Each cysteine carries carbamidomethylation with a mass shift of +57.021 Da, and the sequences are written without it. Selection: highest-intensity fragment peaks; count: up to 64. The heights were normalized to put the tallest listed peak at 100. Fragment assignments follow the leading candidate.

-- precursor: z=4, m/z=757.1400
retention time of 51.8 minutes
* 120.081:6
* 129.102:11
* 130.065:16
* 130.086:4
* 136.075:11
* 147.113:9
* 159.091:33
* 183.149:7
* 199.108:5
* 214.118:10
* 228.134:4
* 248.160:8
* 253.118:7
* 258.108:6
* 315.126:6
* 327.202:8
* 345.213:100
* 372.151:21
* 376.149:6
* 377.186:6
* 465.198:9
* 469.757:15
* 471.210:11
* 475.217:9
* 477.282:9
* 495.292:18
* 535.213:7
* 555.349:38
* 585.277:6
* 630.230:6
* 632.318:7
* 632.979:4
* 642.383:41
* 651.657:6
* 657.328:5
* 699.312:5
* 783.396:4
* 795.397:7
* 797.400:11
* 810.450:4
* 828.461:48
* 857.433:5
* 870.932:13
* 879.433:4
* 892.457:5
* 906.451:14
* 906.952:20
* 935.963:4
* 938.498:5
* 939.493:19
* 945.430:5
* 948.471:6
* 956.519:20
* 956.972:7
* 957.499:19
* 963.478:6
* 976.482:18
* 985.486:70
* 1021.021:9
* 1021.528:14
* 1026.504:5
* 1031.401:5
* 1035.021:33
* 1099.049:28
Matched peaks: 147.113 -> y1 +K; 248.160 -> y2 +T; 345.213 -> y3 +P; 555.349 -> y5 +PI; 642.383 -> y6 +S; 828.461 -> y7 +W; 956.519 -> y8 +Q; 214.118 -> b2 +VN; 377.186 -> b3 +Y; 585.277 -> b5 +AH; 797.400 -> b13^2+; 870.932 -> b14^2+ +F; 906.451 -> b15^2+ +A; 956.972 -> b16^2+ +T; 985.486 -> b17^2+ +G; 657.328 -> b17^3+; 1035.021 -> b18^2+ +V; 1099.049 -> b19^2+ +Q; 129.102 -> y1-H2O; 130.086 -> y1-NH3; 327.202 -> y3-H2O; 810.450 -> y7-H2O; 939.493 -> y8-NH3; 469.757 -> y8-H2O^2+; 948.471 -> b16-NH3^2+; 976.482 -> b17-H2O^2+; 1026.504 -> b18-NH3^2+; 199.108 -> internal PT; 228.134 -> internal VQ; 120.081 -> imm F; 136.075 -> imm Y; 159.091 -> imm W; 906.952 -> b15^2+ iso1
Candidate peptides:
- VNYAHNGKQYRYVFATGVQWSPIPTK picked at isotope +1 90%
Cleavages seen: 15 of 25
From protein: Beta,beta-carotene 15,15'-dioxygenase (BCO1, Q9HAY6)
Position in protein: 409-434
Organism: Homo sapiens
Observed mass: 3024.531 Da (M+1 peak)

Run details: The sample under study is from Homo sapiens. For digestion, trypsin was used. Frag. method: HCD.